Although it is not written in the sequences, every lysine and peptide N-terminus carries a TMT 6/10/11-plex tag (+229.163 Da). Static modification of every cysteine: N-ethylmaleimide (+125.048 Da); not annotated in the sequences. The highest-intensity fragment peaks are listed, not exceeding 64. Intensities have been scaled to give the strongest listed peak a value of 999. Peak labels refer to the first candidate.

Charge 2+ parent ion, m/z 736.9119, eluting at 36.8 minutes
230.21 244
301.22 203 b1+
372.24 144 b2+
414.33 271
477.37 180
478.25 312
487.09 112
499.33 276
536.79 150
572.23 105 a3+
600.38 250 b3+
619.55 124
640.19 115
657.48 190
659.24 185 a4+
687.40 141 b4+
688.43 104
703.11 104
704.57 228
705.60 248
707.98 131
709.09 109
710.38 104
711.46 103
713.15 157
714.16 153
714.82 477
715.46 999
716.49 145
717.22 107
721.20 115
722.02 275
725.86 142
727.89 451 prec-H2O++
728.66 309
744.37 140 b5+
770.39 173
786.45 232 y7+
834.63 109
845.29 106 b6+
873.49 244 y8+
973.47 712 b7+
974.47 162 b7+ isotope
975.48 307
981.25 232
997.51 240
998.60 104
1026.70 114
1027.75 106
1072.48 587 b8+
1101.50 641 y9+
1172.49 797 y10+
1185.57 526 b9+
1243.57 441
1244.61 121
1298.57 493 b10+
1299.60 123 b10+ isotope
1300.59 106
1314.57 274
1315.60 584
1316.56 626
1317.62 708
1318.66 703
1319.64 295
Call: AACSGTQVLLR
Confidence: 0.99
Modified residues: only the fixed ones | Error: +4.9 ppm | Matched intensity: 36% | Backbone bonds with an ion: 10 of 10 | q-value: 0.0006 | Taxon: Mus musculus | Residues whose order the peaks leave open: none

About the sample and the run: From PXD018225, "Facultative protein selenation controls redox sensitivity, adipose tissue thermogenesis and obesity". The sample comes from Mus musculus. For digestion, trypsin was used. Data were collected with CID fragmentation on LTQ Orbitrap Velos. Expect fragment mass errors of up to 0.5 m/z.